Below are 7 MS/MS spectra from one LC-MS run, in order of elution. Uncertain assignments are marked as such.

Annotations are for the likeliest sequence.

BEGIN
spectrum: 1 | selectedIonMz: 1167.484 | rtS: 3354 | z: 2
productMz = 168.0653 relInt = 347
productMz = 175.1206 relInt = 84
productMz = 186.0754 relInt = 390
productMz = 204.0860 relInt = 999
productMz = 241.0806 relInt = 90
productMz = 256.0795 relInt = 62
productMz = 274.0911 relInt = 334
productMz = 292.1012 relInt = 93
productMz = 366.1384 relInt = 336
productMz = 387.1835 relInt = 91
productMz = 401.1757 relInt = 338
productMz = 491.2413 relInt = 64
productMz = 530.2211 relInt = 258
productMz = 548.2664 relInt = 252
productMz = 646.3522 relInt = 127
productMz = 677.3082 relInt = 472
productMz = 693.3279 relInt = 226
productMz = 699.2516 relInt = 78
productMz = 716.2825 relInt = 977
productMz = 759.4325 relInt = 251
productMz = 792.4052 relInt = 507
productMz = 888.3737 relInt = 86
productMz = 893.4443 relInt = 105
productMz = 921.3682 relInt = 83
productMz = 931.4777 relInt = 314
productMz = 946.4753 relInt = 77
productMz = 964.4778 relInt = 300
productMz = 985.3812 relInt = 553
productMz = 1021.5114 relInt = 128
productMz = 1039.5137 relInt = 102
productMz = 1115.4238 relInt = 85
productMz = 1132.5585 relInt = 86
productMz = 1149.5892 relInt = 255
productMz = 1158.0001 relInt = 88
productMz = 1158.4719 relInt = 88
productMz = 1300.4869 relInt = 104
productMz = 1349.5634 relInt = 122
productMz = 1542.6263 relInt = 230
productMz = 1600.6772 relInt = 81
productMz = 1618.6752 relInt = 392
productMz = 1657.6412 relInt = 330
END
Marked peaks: 491.2413 is y(4); 548.2664 is y(5); 677.3082 is y(6); 921.3682 is y(8); 1349.5634 is y(12); 1618.6752 is y(15); 401.1757 is b(3); 530.2211 is b(4); 716.2825 is b(6); 985.3812 is b(9); 1300.4869 is b(12); 1542.6263 is b(14); 1657.6412 is b(15); 387.1835 is y(3)-NH3; 1600.6772 is y(15)-H2O; 699.2516 is b(6)-NH3; 1158.4719 is precursor-H2O++
Peptide: REDEGEPGDEGQ[Deamidated]LEDEGSQEK, probability 85%
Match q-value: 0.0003

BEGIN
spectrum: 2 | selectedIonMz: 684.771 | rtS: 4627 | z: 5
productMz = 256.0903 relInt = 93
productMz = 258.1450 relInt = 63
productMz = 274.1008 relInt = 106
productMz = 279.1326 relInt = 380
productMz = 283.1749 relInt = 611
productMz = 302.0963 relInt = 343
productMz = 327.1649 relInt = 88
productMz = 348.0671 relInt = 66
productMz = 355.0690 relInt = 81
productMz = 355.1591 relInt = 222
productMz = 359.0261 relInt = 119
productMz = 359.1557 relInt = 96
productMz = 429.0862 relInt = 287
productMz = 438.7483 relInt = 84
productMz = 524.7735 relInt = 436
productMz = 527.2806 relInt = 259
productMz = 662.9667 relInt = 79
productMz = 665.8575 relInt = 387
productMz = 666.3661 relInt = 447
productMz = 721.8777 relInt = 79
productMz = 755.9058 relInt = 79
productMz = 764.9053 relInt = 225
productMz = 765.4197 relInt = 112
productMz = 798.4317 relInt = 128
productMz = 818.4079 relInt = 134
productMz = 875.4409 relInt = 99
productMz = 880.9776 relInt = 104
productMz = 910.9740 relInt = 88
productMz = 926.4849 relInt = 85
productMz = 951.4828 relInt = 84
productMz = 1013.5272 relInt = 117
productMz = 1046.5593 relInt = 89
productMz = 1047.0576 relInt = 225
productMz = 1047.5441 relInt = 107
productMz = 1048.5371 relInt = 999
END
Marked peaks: 527.2806 is y(5); 951.4828 is y(9); 1048.5371 is y(10); 524.7735 is y(10)++; 665.8575 is y(13)++; 764.9053 is y(15)++; 1046.5593 is y(20)++; 274.1008 is b(3); 798.4317 is b(8); 926.4849 is b(9); 1013.5272 is b(10); 880.9776 is b(17)++; 258.1450 is y(2)-H2O; 755.9058 is y(15)-H2O++; 256.0903 is b(3)-H2O; 355.1591 is b(4)-H2O; 283.1749 is int. PGK; 327.1649 is int. QPT; 1047.0576 is y(20)++ M+1
Peptide: GESVKPSLQSPSKPPIQQPTPGKPPAQQPGPEK with an M+3 precursor, probability 80%; else GESVKPSLQSPSKPPIQQ[Deamidated]PTPGKPPAQQPGPEK with an M+2 precursor, probability 5%
A deamidated peptide is hard to tell from a heavier isotope of the unmodified one.

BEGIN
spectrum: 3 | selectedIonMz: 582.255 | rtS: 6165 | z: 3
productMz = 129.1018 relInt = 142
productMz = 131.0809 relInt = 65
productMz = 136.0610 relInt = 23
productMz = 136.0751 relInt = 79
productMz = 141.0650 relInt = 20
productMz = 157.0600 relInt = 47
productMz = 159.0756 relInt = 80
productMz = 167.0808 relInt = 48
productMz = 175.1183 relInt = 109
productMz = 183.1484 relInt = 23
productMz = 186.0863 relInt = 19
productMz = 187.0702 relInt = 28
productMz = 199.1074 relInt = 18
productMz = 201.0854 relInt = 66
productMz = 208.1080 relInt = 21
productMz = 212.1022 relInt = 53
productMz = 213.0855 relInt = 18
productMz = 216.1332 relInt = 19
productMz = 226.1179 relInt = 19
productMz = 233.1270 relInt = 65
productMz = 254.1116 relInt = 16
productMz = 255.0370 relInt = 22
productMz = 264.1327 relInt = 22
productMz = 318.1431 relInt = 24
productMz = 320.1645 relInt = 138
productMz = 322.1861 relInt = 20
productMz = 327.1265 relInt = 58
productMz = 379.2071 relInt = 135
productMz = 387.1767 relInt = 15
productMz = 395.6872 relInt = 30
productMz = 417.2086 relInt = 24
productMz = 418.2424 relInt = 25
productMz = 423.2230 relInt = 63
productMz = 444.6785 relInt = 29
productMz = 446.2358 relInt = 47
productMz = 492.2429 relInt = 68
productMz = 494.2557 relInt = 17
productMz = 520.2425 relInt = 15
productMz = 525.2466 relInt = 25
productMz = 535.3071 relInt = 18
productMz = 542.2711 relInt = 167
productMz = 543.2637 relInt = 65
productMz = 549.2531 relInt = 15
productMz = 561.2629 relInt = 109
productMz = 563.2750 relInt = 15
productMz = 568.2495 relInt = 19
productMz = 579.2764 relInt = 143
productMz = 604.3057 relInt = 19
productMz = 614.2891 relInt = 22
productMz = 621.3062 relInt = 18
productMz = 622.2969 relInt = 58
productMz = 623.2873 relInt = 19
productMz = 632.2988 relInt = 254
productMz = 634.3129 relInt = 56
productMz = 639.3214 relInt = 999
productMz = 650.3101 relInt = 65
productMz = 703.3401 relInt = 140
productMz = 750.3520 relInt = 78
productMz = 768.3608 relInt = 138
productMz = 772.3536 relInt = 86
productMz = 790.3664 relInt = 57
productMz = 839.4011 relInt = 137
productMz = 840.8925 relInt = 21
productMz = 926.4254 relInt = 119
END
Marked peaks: 175.1183 is y(1); 322.1861 is y(2); 379.2071 is y(3); 542.2711 is y(4); 639.3214 is y(5); 320.1645 is y(5)++; 768.3608 is y(6); 839.4011 is y(7); 926.4254 is y(8); 255.0370 is b(2); 525.2466 is y(4)-NH3; 622.2969 is y(5)-NH3; 750.3520 is y(6)-H2O; 157.0600 is b(2)-H3PO4; 254.1116 is b(3)-H3PO4; 579.2764 is b(6)-H3PO4; 650.3101 is b(7)-H3PO4; 131.0809 is int. AS-CO; 141.0650 is int. AS-H2O; 159.0756 is int. AS; 187.0702 is int. DA; 201.0854 is int. AE; 318.1431 is int. PYG; 423.2230 is int. PPID; 494.2557 is int. PPIDA; 136.0751 is imm(Y)
Peptide: SS[Phospho]PPIDAASAEPYGFR, probability 85%; else S[Phospho]SPPIDAASAEPYGFR, probability 15%
Too few site-determining ions to place the modification firmly.

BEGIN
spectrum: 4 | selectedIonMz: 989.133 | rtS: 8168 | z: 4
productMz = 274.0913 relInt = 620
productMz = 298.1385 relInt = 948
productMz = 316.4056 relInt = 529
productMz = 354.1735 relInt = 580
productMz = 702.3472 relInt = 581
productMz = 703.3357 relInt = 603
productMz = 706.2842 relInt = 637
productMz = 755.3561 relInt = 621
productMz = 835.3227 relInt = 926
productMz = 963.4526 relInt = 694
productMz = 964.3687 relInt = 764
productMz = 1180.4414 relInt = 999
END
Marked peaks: 706.2842 is y(6); 835.3227 is y(7); 964.3687 is y(8); 1180.4414 is y(10); 298.1385 is b(3)-H3PO4
Peptide: ES[Phospho]VASGDDRAEEDMDEAIEKGEAEQSEEEADEEDK with an M+2 precursor, probability 35%; else ESVAS[Phospho]GDDRAEEDMDEAIEKGEAEQSEEEADEEDK with an M+2 precursor, probability 15%
Too few site-determining ions to place the modification firmly.

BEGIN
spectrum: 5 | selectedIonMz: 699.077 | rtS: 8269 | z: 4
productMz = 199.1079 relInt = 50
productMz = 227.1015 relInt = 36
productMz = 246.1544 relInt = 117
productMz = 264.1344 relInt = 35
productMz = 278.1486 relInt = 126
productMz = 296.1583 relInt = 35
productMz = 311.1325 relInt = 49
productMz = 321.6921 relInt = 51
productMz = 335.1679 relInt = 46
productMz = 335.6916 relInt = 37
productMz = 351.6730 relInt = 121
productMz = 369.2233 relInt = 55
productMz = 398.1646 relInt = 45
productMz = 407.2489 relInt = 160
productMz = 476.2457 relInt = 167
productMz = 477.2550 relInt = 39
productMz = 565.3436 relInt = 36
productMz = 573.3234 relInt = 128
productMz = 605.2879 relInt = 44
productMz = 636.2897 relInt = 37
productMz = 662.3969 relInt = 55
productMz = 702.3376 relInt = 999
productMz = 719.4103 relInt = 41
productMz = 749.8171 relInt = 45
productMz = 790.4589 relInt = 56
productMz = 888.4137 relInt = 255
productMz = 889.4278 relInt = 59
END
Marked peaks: 246.1544 is y(2); 476.2457 is y(4); 605.2879 is y(5); 702.3376 is y(6); 351.6730 is y(6)++; 888.4137 is y(7); 311.1325 is b(3)-H2O; 398.1646 is b(4)-H3PO4; 199.1079 is int. PT; 227.1015 is int. PE; 278.1486 is int. PPT-H2O; 296.1583 is int. PPT
Peptide: EAQS[Phospho]PSPPHPISMGPPTLWPETEAR with an M+1 precursor, probability 40%; else EAQSPS[Phospho]PPHPISMGPPTLWPETEAR with an M+1 precursor, probability 35%; else EAQSPSPPHPIS[Phospho]MGPPTLWPETEAR with an M+1 precursor, probability 10%; else EAQSPSPPHPISMGPPT[Phospho]LWPETEAR with an M+1 precursor, probability 5%
Too few site-determining ions to place the modification firmly.

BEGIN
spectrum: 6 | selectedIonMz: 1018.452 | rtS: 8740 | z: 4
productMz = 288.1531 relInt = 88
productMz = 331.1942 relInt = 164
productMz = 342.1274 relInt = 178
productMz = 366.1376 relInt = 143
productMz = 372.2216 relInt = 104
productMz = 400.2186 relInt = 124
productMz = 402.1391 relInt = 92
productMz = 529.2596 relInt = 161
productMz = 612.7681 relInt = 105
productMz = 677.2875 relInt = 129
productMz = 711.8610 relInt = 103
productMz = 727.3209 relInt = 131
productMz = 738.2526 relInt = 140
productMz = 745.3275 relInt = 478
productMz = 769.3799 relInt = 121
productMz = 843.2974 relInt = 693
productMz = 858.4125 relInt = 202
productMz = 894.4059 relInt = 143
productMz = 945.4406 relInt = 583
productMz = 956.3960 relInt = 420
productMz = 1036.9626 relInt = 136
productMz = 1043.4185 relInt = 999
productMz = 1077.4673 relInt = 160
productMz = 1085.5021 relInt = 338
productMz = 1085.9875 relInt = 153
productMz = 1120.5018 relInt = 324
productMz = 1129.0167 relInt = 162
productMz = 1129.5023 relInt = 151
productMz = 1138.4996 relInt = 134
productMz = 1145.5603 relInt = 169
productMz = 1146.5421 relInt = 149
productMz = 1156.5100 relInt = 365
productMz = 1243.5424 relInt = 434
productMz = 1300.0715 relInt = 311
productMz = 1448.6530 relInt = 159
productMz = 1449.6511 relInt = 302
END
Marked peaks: 331.1942 is y(3); 843.2974 is y(7); 956.3960 is y(8); 1043.4185 is y(9); 1156.5100 is y(10); 1243.5424 is y(11); 402.1391 is b(4); 745.3275 is b(7); 1085.5021 is b(18)++; 1129.0167 is b(19)++; 400.2186 is y(4)-H3PO4; 529.2596 is y(5)-H3PO4; 858.4125 is y(8)-H3PO4; 945.4406 is y(9)-H3PO4; 1138.4996 is y(10)-H2O; 1145.5603 is y(11)-H3PO4; 677.2875 is y(12)-H2O++; 727.3209 is b(7)-H2O; 1120.5018 is b(19)-NH3++; 1448.6530 is b(25)-H2O++; 288.1531 is int. SLS; 342.1274 is int. PED
Peptide: SPC[Carbamidomethyl]GLTEQYLHTDRWPEVSPEDTQSLSLSEES[Phospho]PSK with an M+1 precursor, probability 85%

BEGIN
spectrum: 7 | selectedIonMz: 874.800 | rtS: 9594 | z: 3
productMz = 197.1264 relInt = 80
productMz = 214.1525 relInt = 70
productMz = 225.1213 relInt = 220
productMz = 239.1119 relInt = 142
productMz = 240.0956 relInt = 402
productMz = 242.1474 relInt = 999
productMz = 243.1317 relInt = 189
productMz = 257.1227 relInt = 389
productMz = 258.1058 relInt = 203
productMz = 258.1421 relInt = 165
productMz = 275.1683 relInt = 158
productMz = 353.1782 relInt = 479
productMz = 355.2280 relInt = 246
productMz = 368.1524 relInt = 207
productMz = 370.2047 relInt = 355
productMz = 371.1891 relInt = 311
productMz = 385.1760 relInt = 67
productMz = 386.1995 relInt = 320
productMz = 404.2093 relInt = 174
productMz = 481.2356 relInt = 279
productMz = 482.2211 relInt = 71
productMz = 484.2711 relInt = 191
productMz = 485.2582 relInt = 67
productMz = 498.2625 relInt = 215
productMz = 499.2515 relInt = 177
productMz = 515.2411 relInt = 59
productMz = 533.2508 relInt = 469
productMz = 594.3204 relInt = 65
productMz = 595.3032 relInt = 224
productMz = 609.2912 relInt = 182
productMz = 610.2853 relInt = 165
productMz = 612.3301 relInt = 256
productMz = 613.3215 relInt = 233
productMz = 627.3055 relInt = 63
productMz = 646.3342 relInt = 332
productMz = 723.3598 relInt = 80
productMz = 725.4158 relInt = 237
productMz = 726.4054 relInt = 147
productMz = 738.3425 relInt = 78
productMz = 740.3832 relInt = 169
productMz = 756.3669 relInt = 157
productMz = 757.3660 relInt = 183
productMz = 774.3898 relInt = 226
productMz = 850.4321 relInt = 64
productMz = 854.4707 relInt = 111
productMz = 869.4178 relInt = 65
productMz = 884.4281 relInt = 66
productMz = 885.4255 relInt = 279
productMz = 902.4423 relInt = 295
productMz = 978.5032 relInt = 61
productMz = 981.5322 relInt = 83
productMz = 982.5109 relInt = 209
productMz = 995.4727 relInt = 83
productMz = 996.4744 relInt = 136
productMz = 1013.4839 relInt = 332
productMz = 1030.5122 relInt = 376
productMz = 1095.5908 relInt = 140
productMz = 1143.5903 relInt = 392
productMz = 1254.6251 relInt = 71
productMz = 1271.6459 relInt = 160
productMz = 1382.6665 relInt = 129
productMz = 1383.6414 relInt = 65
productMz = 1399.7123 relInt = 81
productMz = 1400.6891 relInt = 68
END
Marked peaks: 275.1683 is y(2); 404.2093 is y(3); 533.2508 is y(4); 646.3342 is y(5); 774.3898 is y(6); 902.4423 is y(7); 1030.5122 is y(8); 1143.5903 is y(9); 1271.6459 is y(10); 1399.7123 is y(11); 242.1474 is b(2); 355.2280 is b(3); 484.2711 is b(4); 612.3301 is b(5); 725.4158 is b(6); 982.5109 is b(8); 1095.5908 is b(9); 258.1421 is y(2)-NH3; 386.1995 is y(3)-H2O; 515.2411 is y(4)-H2O; 757.3660 is y(6)-NH3; 885.4255 is y(7)-NH3; 1013.4839 is y(8)-NH3; 1254.6251 is y(10)-NH3; 1382.6665 is y(11)-NH3; 225.1213 is b(2)-NH3; 594.3204 is b(5)-H2O; 595.3032 is b(5)-NH3; 214.1525 is a(2); 240.0956 is int. EQ-H2O; 243.1317 is int. LE; 257.1227 is int. QQ; 258.1058 is int. EQ; 353.1782 is int. QLE-H2O; 370.2047 is int. QIQ; 371.1891 is int. QLE; 385.1760 is int. QQQ; 498.2625 is int. LQQQ
Peptide: LQLEQIQQ[Deamidated]LQQQLQQQLEEQK, probability 50%; else LQLEQIQ[Deamidated]QLQQQLQQQLEEQK, probability 40%
Too few site-determining ions to place the modification firmly.

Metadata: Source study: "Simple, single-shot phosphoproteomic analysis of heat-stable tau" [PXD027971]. The study's record names Macaca mulatta and Rattus norvegicus. Proteins were proteolysed with trypsin. Instrument = Q Exactive.